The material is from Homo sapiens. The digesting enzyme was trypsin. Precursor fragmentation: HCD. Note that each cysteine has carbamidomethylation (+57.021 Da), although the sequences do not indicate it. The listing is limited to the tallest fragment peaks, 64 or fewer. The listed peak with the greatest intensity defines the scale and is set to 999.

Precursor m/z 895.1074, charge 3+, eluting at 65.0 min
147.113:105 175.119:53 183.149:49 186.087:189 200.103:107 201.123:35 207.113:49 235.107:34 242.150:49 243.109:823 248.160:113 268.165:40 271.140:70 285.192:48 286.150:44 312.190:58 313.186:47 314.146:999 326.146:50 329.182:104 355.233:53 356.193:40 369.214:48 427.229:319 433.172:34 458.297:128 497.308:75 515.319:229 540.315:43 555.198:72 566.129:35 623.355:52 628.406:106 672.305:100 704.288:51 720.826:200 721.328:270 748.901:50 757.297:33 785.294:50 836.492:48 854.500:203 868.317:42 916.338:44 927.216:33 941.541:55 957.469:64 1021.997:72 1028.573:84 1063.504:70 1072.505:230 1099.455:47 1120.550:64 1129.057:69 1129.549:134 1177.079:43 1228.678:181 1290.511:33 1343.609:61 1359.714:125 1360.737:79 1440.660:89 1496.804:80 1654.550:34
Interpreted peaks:
147.113 y1 +K
248.160 y2 +T
458.297 y4 +PL
515.319 y5 +G
628.406 y6 +L
854.500 y8 +PE
941.541 y9 +S
1028.573 y10 +S
1228.678 y12 +SL
1359.714 y13 +M
748.901 y14++ +H
957.469 y18++
1021.997 y19++ +E
1072.505 y20++ +T
1129.057 y21++ +L
186.087 b2 +[Carbamyl]-AA
243.109 b3 +G
314.146 b4 +A
427.229 b5 +L
540.315 b6 +L
497.308 y5-H2O
836.492 y8-H2O
1063.504 y20-H2O++
1120.550 y21-NH3++
1177.079 y22-NH3++
623.355 b7-H2O
286.150 a4
200.103 internal AGA
201.123 internal SL
242.150 internal GAL
268.165 internal LGP
312.190 internal PLT
313.186 internal AGAL
355.233 internal GALL
369.214 internal GPLT
Proposed peptide: [Carbamyl]-AAGALLTEGEACHMSLSSPELGPLTK (secure, 99%)
Formula: C113H187N31O40S2; Share of listed intensity explained: 71%; Backbone bonds with an ion: 18 of 25; Observed mass: 2682.300 Da; Stretches of unproven order: A1-A2, G9-C12, S15-L16, P19-E20, P23-L24